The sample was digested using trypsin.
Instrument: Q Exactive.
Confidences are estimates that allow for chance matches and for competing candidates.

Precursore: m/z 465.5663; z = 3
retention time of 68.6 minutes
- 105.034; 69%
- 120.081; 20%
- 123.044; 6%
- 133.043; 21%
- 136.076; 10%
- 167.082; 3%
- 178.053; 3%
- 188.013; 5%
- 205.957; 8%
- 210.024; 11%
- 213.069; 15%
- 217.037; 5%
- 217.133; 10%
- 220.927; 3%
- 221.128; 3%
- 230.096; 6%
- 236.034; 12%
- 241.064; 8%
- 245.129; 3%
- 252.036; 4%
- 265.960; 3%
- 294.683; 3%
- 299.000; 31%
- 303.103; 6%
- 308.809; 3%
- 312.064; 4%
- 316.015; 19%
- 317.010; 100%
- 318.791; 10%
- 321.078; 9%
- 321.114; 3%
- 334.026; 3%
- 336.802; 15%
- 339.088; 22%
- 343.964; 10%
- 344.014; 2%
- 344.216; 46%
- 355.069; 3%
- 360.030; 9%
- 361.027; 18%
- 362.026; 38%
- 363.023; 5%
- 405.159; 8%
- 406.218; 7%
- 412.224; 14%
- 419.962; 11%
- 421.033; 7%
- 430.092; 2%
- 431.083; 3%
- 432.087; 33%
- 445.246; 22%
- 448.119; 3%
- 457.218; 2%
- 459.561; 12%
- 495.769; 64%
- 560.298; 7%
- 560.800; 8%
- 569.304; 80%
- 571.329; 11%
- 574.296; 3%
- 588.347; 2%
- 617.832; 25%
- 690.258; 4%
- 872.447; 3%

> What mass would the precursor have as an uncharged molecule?
1393.677 Da, the result of (m/z minus 1.00728) times 3.

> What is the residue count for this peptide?
Residues: 12.

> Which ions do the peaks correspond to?
569.304: y10 2+, 495.769: y9 2+, 344.216: y6 2+, 617.832: y11 2+, 445.246: y8 2+, 133.043: a1, 120.081: imm(F), 412.224: y11 3+, 459.561: prec-H2O 3+, 571.329: y5-NH3, 405.159: b3, 560.800: y10-H2O 2+ 13C, 560.298: y10-H2O 2+, 230.096: a2, 690.258: b6-H2O, 294.683: y5 2+

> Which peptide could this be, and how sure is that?
C[Carbamidomethyl]PFTSDVSIRGR
Est. probability: 0.99
Lower-ranked matches: none in contention